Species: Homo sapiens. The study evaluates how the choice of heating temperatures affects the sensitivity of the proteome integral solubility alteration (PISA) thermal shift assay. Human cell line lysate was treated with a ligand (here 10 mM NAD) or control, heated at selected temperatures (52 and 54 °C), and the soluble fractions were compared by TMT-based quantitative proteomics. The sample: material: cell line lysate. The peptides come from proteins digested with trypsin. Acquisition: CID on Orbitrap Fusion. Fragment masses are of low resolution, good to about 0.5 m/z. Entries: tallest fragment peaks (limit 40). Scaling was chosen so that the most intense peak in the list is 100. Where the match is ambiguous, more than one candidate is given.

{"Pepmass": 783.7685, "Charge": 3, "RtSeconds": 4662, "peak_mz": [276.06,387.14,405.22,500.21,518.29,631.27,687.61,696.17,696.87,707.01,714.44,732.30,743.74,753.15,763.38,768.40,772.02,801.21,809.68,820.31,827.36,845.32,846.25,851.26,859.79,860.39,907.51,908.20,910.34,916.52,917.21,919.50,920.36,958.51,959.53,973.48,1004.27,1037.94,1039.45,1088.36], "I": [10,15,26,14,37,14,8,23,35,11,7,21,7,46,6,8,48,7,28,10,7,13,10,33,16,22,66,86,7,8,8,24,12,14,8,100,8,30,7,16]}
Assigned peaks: 276.06 = y(2), 387.14 = y(3)-H2O, 405.22 = y(3), 500.21 = y(4)-H2O, 518.29 = y(4), 631.27 = y(5), 696.17 = b(11)^2, 707.01 = y(13)-H2O^2 or b(4), 714.44 = y(6)-H2O, 732.30 = y(6), 743.74 = b(12)-H2O^2, 753.15 = b(12)^2, 809.68 = b(13)^2, 820.31 = b(5), 827.36 = y(7)-H2O, 845.32 = y(7), 860.39 = b(14)^2, 907.51 = b(15)-H2O^2, 916.52 = b(15)^2, 919.50 = b(6), 920.36 = b(6)+i, 958.51 = y(8), 959.53 = y(8)+i, 973.48 = b(16)^2, 1037.94 = b(17)^2, 1039.45 = y(9)-H2O, 1088.36 = b(18)^2
Rank 1: (tmt)-TESC(cam)LVSGTQVLLTLLETR
Confidence in the match: very high
Molecular formula: C98[13C]4H178N25[15N]O34S | Calculated monoisotopic mass: 2348.2824 Da | Mass error: +0.5 ppm | Matched intensity: 68% | Protein match: Serine/threonine-protein phosphatase 6 regulatory subunit 2 (PPP6R2, O75170) | Position in protein: 261-279 | Species: Homo sapiens | Residues whose order the peaks leave open: T1-L5, S7-V11